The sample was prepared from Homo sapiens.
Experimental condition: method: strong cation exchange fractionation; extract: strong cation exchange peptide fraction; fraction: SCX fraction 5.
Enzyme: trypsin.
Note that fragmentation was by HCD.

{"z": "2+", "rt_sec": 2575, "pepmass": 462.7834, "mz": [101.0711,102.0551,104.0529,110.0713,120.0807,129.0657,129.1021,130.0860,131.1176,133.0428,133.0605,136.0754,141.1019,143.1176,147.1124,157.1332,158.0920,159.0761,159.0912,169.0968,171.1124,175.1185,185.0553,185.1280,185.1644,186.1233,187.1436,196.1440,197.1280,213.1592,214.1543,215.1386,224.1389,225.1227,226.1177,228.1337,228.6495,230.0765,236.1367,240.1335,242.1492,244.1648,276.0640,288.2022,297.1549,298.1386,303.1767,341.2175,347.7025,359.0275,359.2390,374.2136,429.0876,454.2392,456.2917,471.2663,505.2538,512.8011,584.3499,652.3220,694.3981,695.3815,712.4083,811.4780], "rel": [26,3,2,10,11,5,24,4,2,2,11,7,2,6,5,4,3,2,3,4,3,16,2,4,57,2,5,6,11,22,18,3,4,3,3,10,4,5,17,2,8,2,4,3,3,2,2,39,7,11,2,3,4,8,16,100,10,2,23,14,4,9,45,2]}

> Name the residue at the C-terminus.
Arginine, R.

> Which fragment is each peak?
101.0711 [imm(Q)]; 129.0657 [int(AG)]; 141.1019 [int(PA-CO)]; 158.0920 [y1-NH3]; 169.0968 [int(PA)]; 175.1185 [y1]; 185.1644 [a2]; 213.1592 [b2]; 214.1543 [int(QI-CO)]; 226.1177 [int(PAG)]; 228.1337 [int(VQ)]; 236.1367 [y5^2]; 242.1492 [int(QI)]; 297.1549 [int(PAGA)]; 303.1767 [y3]; 341.2175 [b3]; 374.2136 [y4]; 454.2392 [y5-NH3]; 471.2663 [y5]; 584.3499 [y6]; 695.3815 [y7-NH3]; 712.4083 [y7]; 811.4780 [y8]

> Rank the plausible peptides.
* LVQIPAGAR 0.99

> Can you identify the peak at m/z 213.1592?
That peak, m/z 213.1592, is b2: the first 2 residues (LV), charge 1+.

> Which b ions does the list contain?
b2 and b3.

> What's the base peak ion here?
The annotation at m/z 471.2663 is y5, which stands for the last 5 residues (PAGAR), charge 1+.